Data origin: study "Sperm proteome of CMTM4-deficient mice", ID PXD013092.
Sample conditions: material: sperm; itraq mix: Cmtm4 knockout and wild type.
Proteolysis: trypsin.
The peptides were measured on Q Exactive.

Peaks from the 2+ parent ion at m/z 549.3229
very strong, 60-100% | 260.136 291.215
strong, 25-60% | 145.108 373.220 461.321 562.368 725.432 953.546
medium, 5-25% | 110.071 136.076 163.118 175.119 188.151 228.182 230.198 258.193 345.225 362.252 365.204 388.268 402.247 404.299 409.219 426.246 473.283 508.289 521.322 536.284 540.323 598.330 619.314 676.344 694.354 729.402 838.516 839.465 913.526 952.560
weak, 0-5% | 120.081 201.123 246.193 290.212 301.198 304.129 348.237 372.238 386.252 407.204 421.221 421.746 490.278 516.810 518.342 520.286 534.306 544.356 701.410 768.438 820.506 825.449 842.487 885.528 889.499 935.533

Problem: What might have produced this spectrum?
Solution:
* (+144.10)-DLYTGIK(+144.10)	0.98

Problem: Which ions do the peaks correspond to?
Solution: y1 291.22 | y2 404.30 | y3 461.32 | y4 562.37 | y5 725.43 | y6 838.52 | b1 260.14 | b2 373.22 | b3 536.28 | b5 694.35 | y4-H2O 544.36 | y6-H2O 820.51 | b5-H2O 676.34 | a2 345.23 | a3 508.29 | precursor-H2O 2+ 540.32 | immonium Y 136.08 | tag ion 145.11

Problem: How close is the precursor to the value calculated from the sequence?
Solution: Calculated m/z 549.3259 implies an error of -5.4 ppm.

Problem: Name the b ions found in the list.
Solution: b1, b2, b3 and b5.

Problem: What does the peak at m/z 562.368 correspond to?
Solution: m/z 562.368 represents y4, namely the last 4 residues (TGIK), charge 1+.